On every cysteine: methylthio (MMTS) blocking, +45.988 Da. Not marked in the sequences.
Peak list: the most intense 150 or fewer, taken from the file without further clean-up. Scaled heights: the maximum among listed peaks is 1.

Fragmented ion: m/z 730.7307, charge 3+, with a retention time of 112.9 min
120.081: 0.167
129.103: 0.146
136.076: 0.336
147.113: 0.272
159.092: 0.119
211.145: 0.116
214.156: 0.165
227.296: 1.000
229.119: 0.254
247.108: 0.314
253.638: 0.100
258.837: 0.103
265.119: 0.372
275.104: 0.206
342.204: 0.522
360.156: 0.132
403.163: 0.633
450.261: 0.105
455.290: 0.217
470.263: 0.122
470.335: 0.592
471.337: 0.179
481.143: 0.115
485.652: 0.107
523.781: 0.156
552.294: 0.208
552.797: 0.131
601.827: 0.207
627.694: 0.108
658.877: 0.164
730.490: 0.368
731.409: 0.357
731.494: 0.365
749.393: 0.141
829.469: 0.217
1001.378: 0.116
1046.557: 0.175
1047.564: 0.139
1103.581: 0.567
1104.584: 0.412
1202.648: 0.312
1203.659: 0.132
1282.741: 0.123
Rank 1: EYQIIDLLVGPSLKDEVMK
Estimated probability: 90%
Could also be: nothing close
Modified residues: none
Chemical formula: C99H164N22O31S
Theoretical neutral mass: 2189.1654 Da
Precursor mass error: +2.2 ppm
Matched intensity: 53%
Assignments: 403.163 b3-H2O | 1103.581 y10 | 342.204 int IID | 1104.584 y10 isotope | 265.119 a2 | 136.076 imm(Y) | 1202.648 y11 | 147.113 y1 | 229.119 int ID | 455.290 int IIDL | 552.294 y10(2+) | 601.827 y11(2+) | 275.104 b2-H2O | 1046.557 y9 | 523.781 y9(2+) | 129.103 y1-H2O | 749.393 y6 | 1047.564 y9 isotope | 1203.659 y11 isotope | 552.797 y10(2+) isotope | 470.263 int QIID | 253.638 y4(2+)

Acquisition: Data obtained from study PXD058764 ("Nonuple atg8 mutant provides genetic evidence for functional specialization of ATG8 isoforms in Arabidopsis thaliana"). Sample from Arabidopsis thaliana. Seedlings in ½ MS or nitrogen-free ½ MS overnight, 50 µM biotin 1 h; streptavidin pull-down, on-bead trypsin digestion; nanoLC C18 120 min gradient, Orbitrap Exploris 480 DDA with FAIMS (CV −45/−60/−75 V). Sample details: strain: Col-0; material: seedlings, 7-day-old; extract: streptavidin pull-down of biotinylated proteins, on-bead trypsin digest. The proteins underwent trypsin digestion. The spectra come from Orbitrap Exploris 480, and fragmentation was by HCD.